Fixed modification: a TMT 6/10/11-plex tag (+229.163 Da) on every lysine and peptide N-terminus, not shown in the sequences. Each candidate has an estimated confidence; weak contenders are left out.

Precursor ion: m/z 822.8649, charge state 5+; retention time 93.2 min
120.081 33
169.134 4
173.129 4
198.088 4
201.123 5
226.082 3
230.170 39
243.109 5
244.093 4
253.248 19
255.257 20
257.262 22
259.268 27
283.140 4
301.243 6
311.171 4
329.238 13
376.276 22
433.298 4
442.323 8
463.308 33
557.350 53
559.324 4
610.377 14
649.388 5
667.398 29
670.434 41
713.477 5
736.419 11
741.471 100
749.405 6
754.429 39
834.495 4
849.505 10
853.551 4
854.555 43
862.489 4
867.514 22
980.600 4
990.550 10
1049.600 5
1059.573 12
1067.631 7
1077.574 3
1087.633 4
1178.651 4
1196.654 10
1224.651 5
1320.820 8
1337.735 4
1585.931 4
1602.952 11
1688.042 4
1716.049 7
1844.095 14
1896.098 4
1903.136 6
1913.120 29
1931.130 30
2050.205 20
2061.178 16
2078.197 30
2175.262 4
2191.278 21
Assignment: none found
Measured neutral mass: 4109.288 Da

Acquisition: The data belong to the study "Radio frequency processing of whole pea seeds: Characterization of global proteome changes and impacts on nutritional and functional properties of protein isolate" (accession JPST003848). The biological source of the sample is Lathyrus oleraceus subsp. oleraceus. Recorded for this sample: material: seed protein isolate. Proteins were cut into peptides with trypsin. Which instrument? Q Exactive.